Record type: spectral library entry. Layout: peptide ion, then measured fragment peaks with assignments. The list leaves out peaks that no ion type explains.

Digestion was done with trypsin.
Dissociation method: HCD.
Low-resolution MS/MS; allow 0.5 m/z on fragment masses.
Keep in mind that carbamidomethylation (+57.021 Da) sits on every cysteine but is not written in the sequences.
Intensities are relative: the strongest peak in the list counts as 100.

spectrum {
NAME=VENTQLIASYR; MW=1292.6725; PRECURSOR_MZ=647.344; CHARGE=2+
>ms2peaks
136.1 35.9 imm. Y
175.1 35.0 y1
201.2 80.3 a2
229.2 58.1 b2
325.3 18.2 b3-H2O
326.1 19.7 b3-NH3
343.2 20.1 b3
425.2 22.6 y3
496.3 84.8 y4
497.3 29.4 y4 13C
609.4 91.2 y5
610.4 23.9 y5 13C
722.5 100.0 y6
723.5 40.2 y6 13C
850.6 37.0 y7
951.7 58.6 y8
952.7 34.7 y8 13C
1065.7 52.2 y9
1066.7 34.1 y9 13C
}
Match confidence: 99%

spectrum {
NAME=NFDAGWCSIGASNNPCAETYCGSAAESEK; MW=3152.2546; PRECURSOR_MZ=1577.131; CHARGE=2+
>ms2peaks
159.1 35.6 imm. W
234.2 12.3 a2
258.2 12.0 y2-H2O
262.1 29.8 b2
363.2 34.7 y3
364.1 11.7 y3 13C
377.2 17.8 b3
430.2 13.2 b4-H2O
448.3 14.5 b4
475.2 16.2 y4-NH3
492.3 32.6 y4
505.2 28.1 b5
563.3 53.9 y5
634.4 39.0 y6
663.3 18.6 a6
674.3 21.4 b6-NH3
691.3 42.1 b6
721.5 21.5 y7
760.4 15.0 y8-H2O
778.5 76.0 y8
779.5 22.8 y8 13C
851.4 16.9 b7
920.5 12.6 y9-H2O or b8-H2O
921.4 16.2 b8-NH3
938.5 100.0 y9 or b8
1051.6 12.9 b9
1101.5 60.0 y10
1102.5 17.1 y10 13C
1202.6 42.5 y11
1203.8 27.5 y11 13C
1331.7 21.3 y12
1659.8 42.3 y15
1660.8 35.4 y15 13C
1974.8 13.9 y18
}
Match confidence: 99%